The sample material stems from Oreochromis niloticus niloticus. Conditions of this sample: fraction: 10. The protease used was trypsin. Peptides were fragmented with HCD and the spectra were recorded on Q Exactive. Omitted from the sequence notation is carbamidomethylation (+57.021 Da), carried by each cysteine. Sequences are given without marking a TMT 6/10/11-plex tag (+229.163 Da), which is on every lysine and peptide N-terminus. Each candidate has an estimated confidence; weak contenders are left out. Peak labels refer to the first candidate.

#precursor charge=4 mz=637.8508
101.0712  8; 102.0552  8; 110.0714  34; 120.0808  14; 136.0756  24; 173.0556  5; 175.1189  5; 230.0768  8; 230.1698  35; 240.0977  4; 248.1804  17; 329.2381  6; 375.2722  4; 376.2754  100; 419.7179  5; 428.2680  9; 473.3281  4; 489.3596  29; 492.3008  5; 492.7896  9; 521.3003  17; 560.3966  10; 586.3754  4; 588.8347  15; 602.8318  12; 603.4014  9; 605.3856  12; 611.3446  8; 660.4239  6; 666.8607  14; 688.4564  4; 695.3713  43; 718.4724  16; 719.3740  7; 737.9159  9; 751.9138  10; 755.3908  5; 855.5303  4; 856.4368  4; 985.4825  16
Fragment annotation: immonium Q at 101.0712, immonium E at 102.0552, immonium H at 110.0714, immonium Y at 136.0756, internal-DG at 173.0556, internal-DN at 230.0768, whole tag at 230.1698, b1 at 329.2381, y1 at 376.2754, b5(2+) at 428.2680, y2 at 489.3596, b2 at 492.3008, b6(2+) at 492.7896, b7(2+) at 521.3003, y3-NH3 at 586.3754, b8(2+) at 602.8318, y3 at 603.4014, b3 at 605.3856, b9(2+) at 666.8607, b10(2+) at 695.3713, b4 at 718.4724, b11(2+) at 751.9138, b5 at 855.5303
Assignment: VYLIHEGYQGLVDGGDNIK
Confidence: 0.99
Modified residues: only the fixed ones | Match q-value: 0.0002 | Taxon: Oreochromis niloticus | Residues the ladder does not order: V12-D16